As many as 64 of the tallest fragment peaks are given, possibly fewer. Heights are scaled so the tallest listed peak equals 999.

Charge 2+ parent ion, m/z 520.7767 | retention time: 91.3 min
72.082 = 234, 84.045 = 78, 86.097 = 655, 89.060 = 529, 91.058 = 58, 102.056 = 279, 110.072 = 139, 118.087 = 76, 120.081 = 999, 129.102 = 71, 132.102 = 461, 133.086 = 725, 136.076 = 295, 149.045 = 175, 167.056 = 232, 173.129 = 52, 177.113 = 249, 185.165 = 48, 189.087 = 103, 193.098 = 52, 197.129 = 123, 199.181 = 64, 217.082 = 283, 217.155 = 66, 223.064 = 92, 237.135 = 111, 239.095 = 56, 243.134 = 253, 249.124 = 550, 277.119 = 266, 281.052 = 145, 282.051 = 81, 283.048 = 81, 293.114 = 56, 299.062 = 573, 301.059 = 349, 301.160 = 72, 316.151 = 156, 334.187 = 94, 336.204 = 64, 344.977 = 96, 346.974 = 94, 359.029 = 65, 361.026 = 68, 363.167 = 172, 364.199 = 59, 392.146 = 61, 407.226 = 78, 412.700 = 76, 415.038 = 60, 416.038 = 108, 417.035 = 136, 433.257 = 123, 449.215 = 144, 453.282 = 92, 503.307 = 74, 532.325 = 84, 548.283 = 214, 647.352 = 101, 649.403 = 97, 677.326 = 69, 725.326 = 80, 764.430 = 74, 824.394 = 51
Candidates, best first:
1. FEDPVHVVV (0.99)
Modified residues: none
Theoretical neutral mass: 1039.5338 Da
Precursor mass error: +4.8 ppm
From protein: Protein transport protein Sec61 subunit alpha isoform 2 (SEC61A2, Q9H9S3)
Taxon: Homo sapiens
Observed mass: 1039.539 Da
Fragment ions:
72.082 = 234 imm(V), 84.045 = 78 imm(E-H2O), 86.097 = 655 unknown, 89.060 = 529 unknown, 91.058 = 58 unknown, 102.056 = 279 imm(E), 110.072 = 139 imm(H), 118.087 = 76 y(1), 120.081 = 999 imm(F), 129.102 = 71 unknown, 132.102 = 461 unknown, 133.086 = 725 unknown, 136.076 = 295 unknown, 149.045 = 175 unknown, 167.056 = 232 unknown, 173.129 = 52 unknown, 177.113 = 249 unknown, 185.165 = 48 unknown, 189.087 = 103 unknown, 193.098 = 52 unknown, 197.129 = 123 unknown, 199.181 = 64 unknown, 217.082 = 283 unknown, 217.155 = 66 y(2), 223.064 = 92 unknown, 237.135 = 111 unknown, 239.095 = 56 unknown, 243.134 = 253 unknown, 249.124 = 550 a(2), 277.119 = 266 b(2), 281.052 = 145 unknown, 282.051 = 81 unknown, 283.048 = 81 unknown, 293.114 = 56 unknown, 299.062 = 573 unknown, 301.059 = 349 unknown, 301.160 = 72 unknown, 316.151 = 156 unknown, 334.187 = 94 PVH internal, 336.204 = 64 VHV internal, 344.977 = 96 unknown, 346.974 = 94 unknown, 359.029 = 65 unknown, 361.026 = 68 unknown, 363.167 = 172 b(6)++, 364.199 = 59 unknown, 392.146 = 61 b(3), 407.226 = 78 unknown, 412.700 = 76 b(7)++, 415.038 = 60 unknown, 416.038 = 108 unknown, 417.035 = 136 unknown, 433.257 = 123 PVHV internal, 449.215 = 144 DPVH internal, 453.282 = 92 y(4), 503.307 = 74 unknown, 532.325 = 84 PVHVV internal, 548.283 = 214 unknown, 647.352 = 101 unknown, 649.403 = 97 y(6), 677.326 = 69 unknown, 725.326 = 80 b(6), 764.430 = 74 y(7), 824.394 = 51 b(7)

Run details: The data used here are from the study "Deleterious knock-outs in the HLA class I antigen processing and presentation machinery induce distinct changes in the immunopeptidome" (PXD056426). The sample under study is from Homo sapiens. Enzyme: none (no digestion step). Run on Q Exactive HF, fragmented with HCD.